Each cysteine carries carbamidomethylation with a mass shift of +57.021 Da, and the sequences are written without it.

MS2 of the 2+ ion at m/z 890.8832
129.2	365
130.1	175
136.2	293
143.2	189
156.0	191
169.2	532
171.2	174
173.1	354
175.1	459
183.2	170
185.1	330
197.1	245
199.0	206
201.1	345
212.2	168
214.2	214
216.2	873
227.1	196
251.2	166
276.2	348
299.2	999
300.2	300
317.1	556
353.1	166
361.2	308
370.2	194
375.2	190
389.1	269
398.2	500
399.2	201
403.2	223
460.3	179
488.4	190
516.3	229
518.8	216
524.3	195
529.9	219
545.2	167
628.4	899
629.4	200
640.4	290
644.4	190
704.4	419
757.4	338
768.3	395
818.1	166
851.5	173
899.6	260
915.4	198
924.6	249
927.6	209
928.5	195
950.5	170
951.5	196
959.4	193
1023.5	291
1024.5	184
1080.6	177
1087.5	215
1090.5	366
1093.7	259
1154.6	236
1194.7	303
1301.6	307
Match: SQTVFMGDFPM(+15.99)M(+15.99)TEK
ID confidence: almost certain, 99%
Theoretical neutral mass: 1779.7518 Da | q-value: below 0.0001 | Protein's organism: Mycolicibacterium smegmatis | Measured neutral mass: 1779.752 Da | Order taken from the database: S1-Q2, V4-M6, G7-D8, P10-M11, M12-T13, E14-K15
Identified fragments:
mz,ion
129.2,y1-H2O
199.0,b2-NH3
216.2,b2
276.2,y2
299.2,b3-H2O
317.1,b3
398.2,b4-H2O
524.3,y4
545.2,b5-H2O
768.3,y6
915.4,y7
1087.5,y9

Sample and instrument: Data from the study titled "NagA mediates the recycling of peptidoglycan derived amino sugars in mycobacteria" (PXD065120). The sample was obtained from Mycolicibacterium smegmatis. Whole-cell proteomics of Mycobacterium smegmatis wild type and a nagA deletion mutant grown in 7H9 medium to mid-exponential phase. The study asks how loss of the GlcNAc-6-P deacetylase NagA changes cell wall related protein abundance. Sample details: material: whole cells; medium: Middlebrook 7H9; time: mid-exponential phase (OD600 0.8); genotype: nagA deletion mutant. The protease here was trypsin. The instrument was Orbitrap Fusion. Fragment tolerance: 0.5 m/z.